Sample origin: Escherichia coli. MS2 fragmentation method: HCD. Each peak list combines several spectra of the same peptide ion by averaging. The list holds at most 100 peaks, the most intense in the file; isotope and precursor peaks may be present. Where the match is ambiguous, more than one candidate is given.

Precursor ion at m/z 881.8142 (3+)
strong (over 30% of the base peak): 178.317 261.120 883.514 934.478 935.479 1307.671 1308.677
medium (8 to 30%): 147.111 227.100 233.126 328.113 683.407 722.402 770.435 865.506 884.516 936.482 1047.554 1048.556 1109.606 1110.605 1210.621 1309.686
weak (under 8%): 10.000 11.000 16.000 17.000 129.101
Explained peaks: 147.111 y_1 +K, 722.402 y_6, 934.478 y_8 +PD, 1047.554 y_9 +I, 1210.621 y_10 +Y, 1307.671 y_11 +P, 683.407 b_7, 770.435 b_8 +S, 883.514 b_9 +L, 1109.606 b_11 +PE, 129.101 y_1-H2O, 865.506 b_9-H2O, 227.100 internal-PE, 233.126 internal-PY-CO, 261.120 internal-PY, 328.113 internal-PDD, 884.516 b_9 13C, 935.479 y_8 13C, 936.482 y_8 13C2, 1048.556 y_9 13C, 1110.605 b_11 13C, 1308.677 y_11 13C, 1309.686 y_11 13C2
Best hit: KAADIALSLPELNPYIPDDFSLIK (90%)
Theoretical neutral mass: 2642.4207 Da
Bond coverage: 10 of 23
Order not shown by the fragments: K1-L7, P10-E11, L12-N13, P17-D18, D19-I23